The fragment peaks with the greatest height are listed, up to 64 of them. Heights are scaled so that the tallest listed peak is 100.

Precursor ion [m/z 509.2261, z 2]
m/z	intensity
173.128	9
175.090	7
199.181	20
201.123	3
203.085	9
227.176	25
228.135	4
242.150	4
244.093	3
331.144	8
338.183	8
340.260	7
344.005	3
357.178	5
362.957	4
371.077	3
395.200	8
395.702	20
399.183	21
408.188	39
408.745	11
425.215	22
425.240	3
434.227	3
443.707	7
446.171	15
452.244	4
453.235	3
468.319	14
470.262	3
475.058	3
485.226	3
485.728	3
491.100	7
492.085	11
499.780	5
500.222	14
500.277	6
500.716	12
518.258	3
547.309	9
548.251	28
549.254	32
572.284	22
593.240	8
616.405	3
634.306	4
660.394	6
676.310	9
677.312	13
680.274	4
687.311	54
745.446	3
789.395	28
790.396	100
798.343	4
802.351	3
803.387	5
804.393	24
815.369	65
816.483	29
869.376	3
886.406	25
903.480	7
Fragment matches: 175.09 = a2+, 203.09 = b2+, 244.09 = int(QD), 331.14 = b3+, 338.18 = y2+, 399.18 = y6-H2O++, 408.19 = y6++, 425.22 = y3+, 443.71 = y7++, 446.17 = b4+, 500.22 = prec-H2O++, 500.72 = prec-NH3++, 572.28 = y4+, 593.24 = b5+, 680.27 = b6+, 687.31 = y5+, 798.34 = y6-NH3+, 815.37 = y6+, 869.38 = y7-NH3+, 886.41 = y7+
Peptide: MAQDFSYR
Estimated confidence: secure
Modified residues: none
Chemical formula: C44H64N12O14S
Theoretical neutral mass: 1016.4386 Da
Precursor mass error: -0.9 ppm
Cleavages seen: 6 of 7
Observed mass: 1016.438 Da
Order not shown by the fragments: Y7-R8

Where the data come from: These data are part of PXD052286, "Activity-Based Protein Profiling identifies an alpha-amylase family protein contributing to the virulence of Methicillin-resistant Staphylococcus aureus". Organism of origin: Staphylococcus aureus. Sample details: strain: USA300 JE2; material: cells; medium: tryptic soy agar with 100 mM MgCl2; time: 24 h growth; extract: streptavidin enrichment of probe-labelled proteins. Proteins were proteolysed with trypsin. The instrument in this experiment was LTQ Orbitrap; ions were fragmented by CID.